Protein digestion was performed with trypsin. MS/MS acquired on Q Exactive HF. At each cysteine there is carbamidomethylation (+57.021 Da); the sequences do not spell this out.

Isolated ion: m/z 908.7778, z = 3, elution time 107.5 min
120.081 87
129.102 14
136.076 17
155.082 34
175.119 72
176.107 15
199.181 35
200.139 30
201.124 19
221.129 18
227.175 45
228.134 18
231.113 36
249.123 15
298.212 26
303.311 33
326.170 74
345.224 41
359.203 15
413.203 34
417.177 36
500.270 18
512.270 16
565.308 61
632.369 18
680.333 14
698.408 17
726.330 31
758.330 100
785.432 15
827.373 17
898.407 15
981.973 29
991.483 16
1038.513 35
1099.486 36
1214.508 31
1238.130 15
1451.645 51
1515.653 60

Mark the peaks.
758.33 [y14++]; 120.08 [Imm-F]; 326.17 [int(PLD)]; 175.12 [y1]; 565.31 [y5]; 1515.65 [y14]; 1451.65 [y14-CH4SO]; 227.18 [b2]; 345.22 [y3]; 417.18 [int(PGFD)]; 1099.49 [y10]; 199.18 [a2]; 413.20 [int(SPLD)]; 155.08 [int(PG)]; 1214.51 [y11]; 726.33 [y14-CH4SO++]; 298.21 [b3]; 500.27 [b5]; 136.08 [Imm-Y]; 827.37 [y7]; 698.41 [b7]; 898.41 [y8]; 785.43 [b8]; 680.33 [y6]

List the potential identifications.
ILASDVVSPLDVPGFDNSAM(ox)DGYAVR, secure

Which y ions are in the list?
y1, y3, y5, y6, y7, y8, y10, y11 and y14.

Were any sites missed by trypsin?
No, none.